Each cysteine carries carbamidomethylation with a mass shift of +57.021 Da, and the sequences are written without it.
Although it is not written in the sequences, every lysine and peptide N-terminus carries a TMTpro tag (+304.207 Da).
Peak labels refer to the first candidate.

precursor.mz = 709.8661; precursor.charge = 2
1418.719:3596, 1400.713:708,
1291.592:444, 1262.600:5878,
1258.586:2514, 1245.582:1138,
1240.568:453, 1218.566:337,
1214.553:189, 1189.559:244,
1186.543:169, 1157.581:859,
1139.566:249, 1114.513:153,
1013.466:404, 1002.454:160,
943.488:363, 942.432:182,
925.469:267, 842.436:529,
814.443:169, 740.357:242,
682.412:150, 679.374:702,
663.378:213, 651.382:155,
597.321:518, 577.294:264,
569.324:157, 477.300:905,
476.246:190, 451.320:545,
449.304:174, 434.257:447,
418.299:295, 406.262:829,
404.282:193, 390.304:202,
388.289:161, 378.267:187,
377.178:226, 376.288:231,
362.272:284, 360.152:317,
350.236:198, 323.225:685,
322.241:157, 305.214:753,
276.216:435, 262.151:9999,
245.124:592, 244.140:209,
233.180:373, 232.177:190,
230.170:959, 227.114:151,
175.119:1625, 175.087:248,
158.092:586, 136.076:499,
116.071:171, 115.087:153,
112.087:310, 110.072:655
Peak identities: y1 +R (175.119); y2 +S (262.151); y3 +D (377.178); y4 +V (476.246); y5 +T (577.294); y6 +Y (740.357); y7 +W(+15.99) (942.432); y8 +A (1013.466); b1 +T (406.262); b2 +A (477.300); b3 +W(+15.99) (679.374); b4 +Y (842.436); b5 +T (943.488); b7 +VD (1157.581); y1-NH3 (158.092); y2-H2O (244.140); y2-NH3 (245.124); y3-NH3 (360.152); b5-H2O (925.469); b7-H2O (1139.566); a1 (378.267); a2 (449.304); a3 (651.382); a4 (814.443); p (1418.719); imm R-NH3 (112.087); imm Y (136.076); intact tag (305.214)
What it could be:
1. TAW(+15.99)YTVDSR [90%]
Intensity explained: 56%

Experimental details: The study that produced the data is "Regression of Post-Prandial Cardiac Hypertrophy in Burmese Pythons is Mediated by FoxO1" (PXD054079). Derived from Python bivittatus. Experimental condition: material: heart ventricle tissue; mixed: pooled feeding timepoints (TMT multiplex). The proteins had been digested by trypsin. Instrument | Q Exactive HF-X. Note that fragments of known charge are reported as if singly charged.